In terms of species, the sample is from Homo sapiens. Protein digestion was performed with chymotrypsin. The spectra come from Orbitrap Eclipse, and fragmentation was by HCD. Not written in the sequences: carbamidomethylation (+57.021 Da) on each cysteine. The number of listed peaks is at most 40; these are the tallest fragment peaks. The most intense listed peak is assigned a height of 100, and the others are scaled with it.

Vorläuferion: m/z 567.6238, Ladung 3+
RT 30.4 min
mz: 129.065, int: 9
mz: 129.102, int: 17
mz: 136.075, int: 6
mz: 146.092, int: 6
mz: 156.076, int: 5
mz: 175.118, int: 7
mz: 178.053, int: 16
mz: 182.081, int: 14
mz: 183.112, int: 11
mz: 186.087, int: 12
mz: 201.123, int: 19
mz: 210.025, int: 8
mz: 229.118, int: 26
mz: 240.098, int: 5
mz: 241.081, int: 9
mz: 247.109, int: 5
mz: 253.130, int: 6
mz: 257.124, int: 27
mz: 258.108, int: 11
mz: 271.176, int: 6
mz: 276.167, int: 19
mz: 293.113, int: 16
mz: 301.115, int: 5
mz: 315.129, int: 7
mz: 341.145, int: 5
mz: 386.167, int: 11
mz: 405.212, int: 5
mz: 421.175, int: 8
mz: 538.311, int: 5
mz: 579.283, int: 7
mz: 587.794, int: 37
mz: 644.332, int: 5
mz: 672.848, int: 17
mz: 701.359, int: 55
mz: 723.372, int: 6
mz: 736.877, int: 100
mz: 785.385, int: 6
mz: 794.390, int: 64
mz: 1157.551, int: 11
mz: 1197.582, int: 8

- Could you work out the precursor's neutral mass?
  Neutral mass: 1699.850 Da; formula: (m/z − 1.00728) × 3.

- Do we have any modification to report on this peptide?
  Negative.

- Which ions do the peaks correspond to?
  y(1) 175.118, y(2) 276.167, y(3) 405.212, y(10) 2+ 587.794, y(11) 2+ 644.332, y(12) 2+ 672.848, y(13) 2+ 701.359, y(14) 2+ 736.877, y(15) 2+ 794.390, b(2) 229.118, y(10)-NH3 1157.551, y(10)-NH3 2+ 579.283, y(15)-H2O 2+ 785.385, a(2) 201.123, internal-AG 129.065, internal-AGG 186.087, internal-DAGG 301.115

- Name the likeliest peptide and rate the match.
  LDAGGIPRTAQSEETR
Estimated confidence: secure

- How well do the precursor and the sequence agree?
  The m/z calculates to 567.6236, so the error is +0.4 ppm.

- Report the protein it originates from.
  Calcium/calmodulin-dependent protein kinase type II subunit alpha (CAMK2A, Q9UQM7), residues 438 to 453.

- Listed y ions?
  y1, y2, y3, y10, y11, y12, y13, y14 and y15.